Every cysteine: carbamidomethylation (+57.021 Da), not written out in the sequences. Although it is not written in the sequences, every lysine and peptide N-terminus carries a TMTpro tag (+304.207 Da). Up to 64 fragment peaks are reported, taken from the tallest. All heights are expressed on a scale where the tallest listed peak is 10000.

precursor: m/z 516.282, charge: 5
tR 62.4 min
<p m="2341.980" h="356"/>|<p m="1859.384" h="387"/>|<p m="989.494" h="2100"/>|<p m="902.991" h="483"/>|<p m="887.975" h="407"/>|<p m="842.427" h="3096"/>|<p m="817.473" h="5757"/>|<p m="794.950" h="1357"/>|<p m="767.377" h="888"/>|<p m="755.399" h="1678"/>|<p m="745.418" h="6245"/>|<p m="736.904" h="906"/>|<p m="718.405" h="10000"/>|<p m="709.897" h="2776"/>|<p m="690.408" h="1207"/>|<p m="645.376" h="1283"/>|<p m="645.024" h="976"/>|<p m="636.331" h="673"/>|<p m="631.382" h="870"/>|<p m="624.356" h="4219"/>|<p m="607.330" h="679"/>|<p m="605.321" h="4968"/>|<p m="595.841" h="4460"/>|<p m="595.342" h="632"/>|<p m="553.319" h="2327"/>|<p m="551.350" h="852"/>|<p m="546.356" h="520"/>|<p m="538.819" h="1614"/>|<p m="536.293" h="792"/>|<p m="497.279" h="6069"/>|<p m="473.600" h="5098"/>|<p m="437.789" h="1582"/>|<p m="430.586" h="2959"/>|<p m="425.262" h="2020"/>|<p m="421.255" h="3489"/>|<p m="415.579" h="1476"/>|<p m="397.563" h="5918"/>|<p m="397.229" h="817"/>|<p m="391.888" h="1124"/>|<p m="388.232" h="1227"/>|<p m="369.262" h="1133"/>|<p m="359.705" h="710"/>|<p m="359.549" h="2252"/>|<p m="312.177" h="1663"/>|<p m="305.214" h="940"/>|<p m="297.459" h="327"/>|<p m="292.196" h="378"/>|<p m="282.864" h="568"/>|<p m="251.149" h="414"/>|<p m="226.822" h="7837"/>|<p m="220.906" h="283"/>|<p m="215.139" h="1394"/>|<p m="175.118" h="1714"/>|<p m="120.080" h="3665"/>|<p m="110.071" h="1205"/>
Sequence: KHSDNVEAVFSMAQIHR
Certainty: almost certain, 99%
Mods: only the fixed ones; Theoretical neutral mass: 2576.3779 Da; Explained intensity: 60%; Cleavages seen: 15 of 16; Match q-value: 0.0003; Taxon: Bdellovibrio bacteriovorus
Explained peaks:
<p m="2341.980" h="356"/> n/a|<p m="1859.384" h="387"/> n/a|<p m="989.494" h="2100"/> y8+|<p m="902.991" h="483"/> b11-H2O++|<p m="887.975" h="407"/> n/a|<p m="842.427" h="3096"/> y7+|<p m="817.473" h="5757"/> n/a|<p m="794.950" h="1357"/> b9++|<p m="767.377" h="888"/> n/a|<p m="755.399" h="1678"/> y6+|<p m="745.418" h="6245"/> b8++|<p m="736.904" h="906"/> b8-NH3++|<p m="718.405" h="10000"/> n/a|<p m="709.897" h="2776"/> b7++|<p m="690.408" h="1207"/> n/a|<p m="645.376" h="1283"/> b6++|<p m="645.024" h="976"/> n/a|<p m="636.331" h="673"/> n/a|<p m="631.382" h="870"/> n/a|<p m="624.356" h="4219"/> y5+|<p m="607.330" h="679"/> y5-NH3+|<p m="605.321" h="4968"/> n/a|<p m="595.841" h="4460"/> b5++|<p m="595.342" h="632"/> n/a|<p m="553.319" h="2327"/> y4+|<p m="551.350" h="852"/> n/a|<p m="546.356" h="520"/> n/a|<p m="538.819" h="1614"/> b4++|<p m="536.293" h="792"/> y4-NH3+|<p m="497.279" h="6069"/> b8+++|<p m="473.600" h="5098"/> b7+++|<p m="437.789" h="1582"/> b2++|<p m="430.586" h="2959"/> b6+++|<p m="425.262" h="2020"/> y3+|<p m="421.255" h="3489"/> n/a|<p m="415.579" h="1476"/> n/a|<p m="397.563" h="5918"/> b5+++|<p m="397.229" h="817"/> n/a|<p m="391.888" h="1124"/> n/a|<p m="388.232" h="1227"/> n/a|<p m="369.262" h="1133"/> b1++|<p m="359.705" h="710"/> n/a|<p m="359.549" h="2252"/> b4+++|<p m="312.177" h="1663"/> y2+|<p m="305.214" h="940"/> tag ion|<p m="297.459" h="327"/> n/a|<p m="292.196" h="378"/> b2+++|<p m="282.864" h="568"/> n/a|<p m="251.149" h="414"/> internal IH|<p m="226.822" h="7837"/> n/a|<p m="220.906" h="283"/> n/a|<p m="215.139" h="1394"/> n/a|<p m="175.118" h="1714"/> y1+|<p m="120.080" h="3665"/> Imm-F|<p m="110.071" h="1205"/> Imm-H

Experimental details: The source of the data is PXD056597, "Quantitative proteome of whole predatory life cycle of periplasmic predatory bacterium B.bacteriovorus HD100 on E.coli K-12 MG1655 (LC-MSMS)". Species sampled: Bdellovibrio bacteriovorus HD100. Enzyme: trypsin. The mass spectrometer used for acquisition was Orbitrap Fusion Lumos.